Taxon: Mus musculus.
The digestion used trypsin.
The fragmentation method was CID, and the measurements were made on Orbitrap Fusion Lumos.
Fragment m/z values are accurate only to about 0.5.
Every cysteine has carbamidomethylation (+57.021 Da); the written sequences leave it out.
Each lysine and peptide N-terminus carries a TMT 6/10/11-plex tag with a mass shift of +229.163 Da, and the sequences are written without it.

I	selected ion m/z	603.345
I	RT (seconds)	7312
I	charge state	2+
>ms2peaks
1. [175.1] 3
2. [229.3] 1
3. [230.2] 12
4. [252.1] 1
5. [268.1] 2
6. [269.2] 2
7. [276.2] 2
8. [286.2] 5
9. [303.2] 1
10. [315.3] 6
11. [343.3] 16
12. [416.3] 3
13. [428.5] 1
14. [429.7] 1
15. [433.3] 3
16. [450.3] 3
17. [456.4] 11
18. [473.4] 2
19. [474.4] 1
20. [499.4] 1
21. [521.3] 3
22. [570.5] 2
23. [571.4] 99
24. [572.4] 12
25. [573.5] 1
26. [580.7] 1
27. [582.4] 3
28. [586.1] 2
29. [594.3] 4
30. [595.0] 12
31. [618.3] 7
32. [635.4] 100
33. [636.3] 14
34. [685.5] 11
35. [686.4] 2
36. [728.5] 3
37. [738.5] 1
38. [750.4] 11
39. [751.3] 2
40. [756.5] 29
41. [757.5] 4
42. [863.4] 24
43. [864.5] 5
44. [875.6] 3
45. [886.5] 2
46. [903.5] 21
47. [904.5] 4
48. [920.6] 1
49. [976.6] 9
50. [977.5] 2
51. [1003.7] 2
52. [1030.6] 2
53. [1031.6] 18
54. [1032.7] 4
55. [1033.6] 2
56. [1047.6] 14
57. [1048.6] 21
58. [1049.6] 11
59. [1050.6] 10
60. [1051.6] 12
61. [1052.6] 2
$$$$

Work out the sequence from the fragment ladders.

Charge 2+ and m/z 603.345 put the neutral mass of the precursor at 1204.675 Da.

y series, C-terminal end first, starting from the mass of water plus a proton (19.018):
y1 175.1: +156.1 = R
y2 303.2: +128.1 = Q
y3 450.3: +147.1 = F
y4 521.3: +71.0 = A
y5 635.4: +114.1 = N
y6 750.4: +115.0 = D
y7 863.4: +113.0 = L/I
What is left from the last y ion to MH+: 342.3 = L/I with the terminal +229.16

Reading the b ions from the N-terminus, with a proton (1.007) as the start:
b1 343.3: +342.3 = L/I with the terminal +229.16
b2 456.4: +113.1 = L/I
b3 571.4: +115.0 = D
b4 685.5: +114.1 = N
b5 756.5: +71.0 = A
b6 903.5: +147.0 = F
b7 1031.6: +128.1 = Q
From: last b ion; to: whole peptide (MH+ - H2O); difference: 156.1 = R

The peptide comes out as LLDNAFQR, calculated mass 1204.677 Da. The steps do not tell L from I, so the letters chosen there are not shown by the ladders.

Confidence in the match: confident
Annotation: 635.4 y5 | 571.4 b3 | 756.5 b5 | 863.4 y7 | 903.5 b6 | 1031.6 b7 | 343.3 b1 | 636.3 y5 M+1 | 572.4 b3 M+1 | 750.4 y6 | 685.5 b4 | 456.4 b2 | 618.3 y5-NH3 | 315.3 a1 | 864.5 y7 M+1 | 286.2 y2-NH3 | 594.3 p-H2O(2+) | 904.5 b6 M+1 | 757.5 b5 M+1 | 1032.7 b7 M+1 | 433.3 y3-NH3 | 728.5 a5 | 875.6 a6 | 521.3 y4 | 450.3 y3 | 175.1 y1 | 751.3 y6 M+1 | 1003.7 a7 | 686.4 b4 M+1 | 303.2 y2 | 738.5 b5-H2O